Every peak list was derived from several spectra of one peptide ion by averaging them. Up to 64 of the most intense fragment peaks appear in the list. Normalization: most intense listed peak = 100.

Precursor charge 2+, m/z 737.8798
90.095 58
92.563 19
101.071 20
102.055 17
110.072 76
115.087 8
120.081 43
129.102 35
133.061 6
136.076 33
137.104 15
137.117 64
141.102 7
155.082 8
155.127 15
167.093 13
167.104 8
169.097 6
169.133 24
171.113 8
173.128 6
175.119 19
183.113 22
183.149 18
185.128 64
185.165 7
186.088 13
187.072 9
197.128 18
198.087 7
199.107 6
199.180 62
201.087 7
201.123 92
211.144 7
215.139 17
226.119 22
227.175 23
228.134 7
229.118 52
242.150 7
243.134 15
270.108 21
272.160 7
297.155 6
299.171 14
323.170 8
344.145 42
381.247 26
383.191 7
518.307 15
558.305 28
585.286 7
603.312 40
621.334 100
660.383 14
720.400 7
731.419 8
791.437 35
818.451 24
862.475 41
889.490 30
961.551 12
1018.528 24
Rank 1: DLDLEASAAAHPVR[Label:13C(6)15N(4)], probability 99%
Modified residues: a heavy SILAC label on R14; Chemical formula: C56[13C]6H101N15[15N]4O22; Calculated mass: 1473.7451 Da; Cleavages seen: 10 of 13; Protein match: Biopolymer transport protein ExbB (exbB, P0ABU7); Taxon: Escherichia coli; Order not fixed by the main ion series: D1-L2, P12-V13
Marked peaks: {"201.123": "a2", "110.072": "imm H", "185.128": "y1", "229.118": "b2", "344.145": "b3", "889.490": "y9", "381.247": "y3", "1018.528": "y10", "818.451": "y8", "102.055": "imm E", "518.307": "y4", "660.383": "y6", "731.419": "y7"}

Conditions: The sample was sourced from Escherichia coli. These are HCD spectra.